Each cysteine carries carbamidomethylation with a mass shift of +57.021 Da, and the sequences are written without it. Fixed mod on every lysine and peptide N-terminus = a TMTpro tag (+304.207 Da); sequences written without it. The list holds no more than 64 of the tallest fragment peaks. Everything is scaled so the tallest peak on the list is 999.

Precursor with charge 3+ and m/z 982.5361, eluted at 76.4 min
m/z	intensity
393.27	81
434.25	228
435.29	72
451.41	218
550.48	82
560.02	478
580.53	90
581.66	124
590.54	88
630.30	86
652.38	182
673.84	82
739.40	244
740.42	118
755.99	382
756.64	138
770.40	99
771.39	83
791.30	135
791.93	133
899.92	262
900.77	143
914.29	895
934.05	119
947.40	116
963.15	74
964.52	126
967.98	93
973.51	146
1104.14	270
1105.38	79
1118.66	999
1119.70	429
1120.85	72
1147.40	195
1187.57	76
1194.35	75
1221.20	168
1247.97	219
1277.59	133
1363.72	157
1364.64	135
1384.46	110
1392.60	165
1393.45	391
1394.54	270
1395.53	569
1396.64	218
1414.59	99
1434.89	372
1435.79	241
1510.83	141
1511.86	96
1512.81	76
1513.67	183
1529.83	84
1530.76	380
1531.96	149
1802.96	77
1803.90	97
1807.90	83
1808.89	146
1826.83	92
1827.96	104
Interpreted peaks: 451.41 is y(1) +K, 1118.66 is y(8), 560.02 is y(8)++, 1510.83 is y(12), 755.99 is y(12)++, 791.30 is y(13)++ +A, 934.05 is y(16)++ +TLA, 1104.14 is y(19)++ +PQN[Deamidated], 1221.20 is y(21)++ +FS, 1277.59 is y(22)++ +L, 652.38 is b(3) +SLF, 739.40 is b(4) +S, 964.52 is b(6) +PQ, 914.29 is b(15)++, 963.15 is b(16)++ +P, 1247.97 is b(22)++, 434.25 is y(1)-NH3, 435.29 is y(1)-NH3 13C, 740.42 is b(4) 13C, 1119.70 is y(8) 13C, 1511.86 is y(12) 13C
Putative peptide: SLFSPQN[Deamidated]TLAAPTGHPPTSGVEK
Assignment confidence: very likely
Modifications: deamidation on N7; Chemical formula: C119[13C]14H211N29[15N]4O41; Error: +2.5 ppm; Matched intensity: 47%; Bonds covered: 11 of 22; Measured neutral mass: 2944.586 Da; Order taken from the database: P5-Q6, T8-A10, P12-H15, P17-E22

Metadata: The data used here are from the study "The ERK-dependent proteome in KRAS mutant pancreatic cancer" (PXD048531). The material is from Homo sapiens. Urea lysis, reduction/alkylation, LysC/trypsin digestion, TMTpro 16-plex labelling, high-pH RP fractionation (24 proteome fractions; Fe-NTA then TiO2 phosphoenrichment), nanoLC C18 120 min on Orbitrap Fusion Lumos, SPS-MS3 for proteome, HCD MS2 for phosphoproteome. Experimental condition: material: cultured cells; health: pancreatic ductal adenocarcinoma (KRAS mutant); extract: total peptides (global proteome); multiplexed conditions: SCH772984 1 uM vs vehicle (DMSO), 1 h and 24 h; fraction: 16. enzyme=trypsin. Fragmentation by CID; spectra measured on Orbitrap Fusion Lumos. Fragment m/z values are accurate only to about 0.5.